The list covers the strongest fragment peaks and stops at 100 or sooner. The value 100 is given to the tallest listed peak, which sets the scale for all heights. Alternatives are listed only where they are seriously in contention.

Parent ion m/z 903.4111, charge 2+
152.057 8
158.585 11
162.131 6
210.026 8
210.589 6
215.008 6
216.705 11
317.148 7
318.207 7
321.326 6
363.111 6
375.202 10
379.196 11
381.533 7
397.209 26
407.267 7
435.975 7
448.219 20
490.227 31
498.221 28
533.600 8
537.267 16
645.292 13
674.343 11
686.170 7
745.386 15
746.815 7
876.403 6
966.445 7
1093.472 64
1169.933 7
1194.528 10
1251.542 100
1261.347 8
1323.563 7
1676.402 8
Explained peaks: 317.148 = int. TSAG, 375.202 = y3+, 379.196 = b4-H2O+, 397.209 = b4+, 490.227 = y4+, 537.267 = b6-H2O+, 674.343 = y6+, 745.386 = y7+, 746.815 = y15-H2O++, 1093.472 = y10+, 1194.528 = y11+, 1251.542 = y12+
Potential peptides: {"(-17.03)-QAITSAGTGC(+57.02)MAALDAER": "high"}
Modifications: cyclisation to pyroglutamate on the N-terminus and carbamidomethylation on C10
Molecular formula: C72H120N22O28S2
Bond coverage: 8 of 17
Source protein: Thioredoxin reductase (trxB, P0A9P5)
Residues: 295-312
Species: Escherichia coli

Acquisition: Sample from Escherichia coli. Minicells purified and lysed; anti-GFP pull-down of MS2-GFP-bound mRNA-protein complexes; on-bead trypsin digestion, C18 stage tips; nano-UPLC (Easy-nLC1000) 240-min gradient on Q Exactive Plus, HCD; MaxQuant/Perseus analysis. The sample: strain: chi1488 (minicell-producing); material: minicells (cell poles); extract: anti-GFP pull-down of MS2-GFP-bound RNA, on-bead tryptic digest. The proteins had been digested by trypsin. Run on Q Exactive Plus. Note that fragments of known charge are reported as if singly charged.